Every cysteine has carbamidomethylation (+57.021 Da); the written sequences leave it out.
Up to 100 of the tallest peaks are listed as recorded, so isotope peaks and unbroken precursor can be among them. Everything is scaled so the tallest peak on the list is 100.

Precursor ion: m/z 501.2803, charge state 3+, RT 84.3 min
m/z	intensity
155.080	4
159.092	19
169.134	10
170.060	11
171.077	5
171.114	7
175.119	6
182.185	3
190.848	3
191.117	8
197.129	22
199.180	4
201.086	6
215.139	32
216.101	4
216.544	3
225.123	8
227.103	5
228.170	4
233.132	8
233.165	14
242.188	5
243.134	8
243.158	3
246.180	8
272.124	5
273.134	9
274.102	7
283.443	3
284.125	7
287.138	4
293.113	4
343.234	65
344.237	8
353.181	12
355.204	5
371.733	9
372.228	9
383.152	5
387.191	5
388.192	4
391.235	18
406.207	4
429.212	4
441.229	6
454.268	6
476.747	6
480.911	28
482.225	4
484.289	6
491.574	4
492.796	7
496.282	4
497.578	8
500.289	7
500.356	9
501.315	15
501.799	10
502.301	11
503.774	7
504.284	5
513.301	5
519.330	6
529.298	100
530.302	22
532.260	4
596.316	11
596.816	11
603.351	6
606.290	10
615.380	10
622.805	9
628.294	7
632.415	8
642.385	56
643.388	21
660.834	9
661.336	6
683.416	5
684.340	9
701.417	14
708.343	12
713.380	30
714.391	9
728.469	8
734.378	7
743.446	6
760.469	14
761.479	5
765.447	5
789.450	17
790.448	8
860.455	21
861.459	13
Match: LKEAAEAFLGEPVK
P(correct): 99%
Mods: none
Theoretical neutral mass: 1500.8188 Da
Error: +0.2 ppm
Cleavages seen: 7 of 13
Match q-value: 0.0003
Protein: Chaperone protein DnaK (dnaK, O67118)
Protein positions: 127-140
Measured neutral mass: 1500.819 Da
Order not shown by the fragments: L1-K2, E3-A5, E6-A7, G10-E11, V13-K14
Peaks accounted for: y2 +VK 246.180 | y3 +P 343.234 | y5 +GE 529.298 | y6 +L 642.385 | y7 +F 789.450 | b2 +LK 242.188 | b5 +EAA 513.301 | b7 +EA 713.380 | b8 +F 860.455 | y2-H2O 228.170 | y4-H2O 454.268 | b5-NH3 496.282 | int. EAA 272.124 | int. GEP 284.125 | y3 13C 344.237 | y5 13C 530.302 | y6 13C 643.388 | y7 13C 790.448 | b8 13C 861.459

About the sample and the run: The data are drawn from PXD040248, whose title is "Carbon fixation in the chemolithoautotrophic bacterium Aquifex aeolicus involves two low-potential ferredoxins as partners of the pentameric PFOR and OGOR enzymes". The sample under study is from Aquifex aeolicus. Digestion: trypsin. Run on Q Exactive, fragmented with HCD.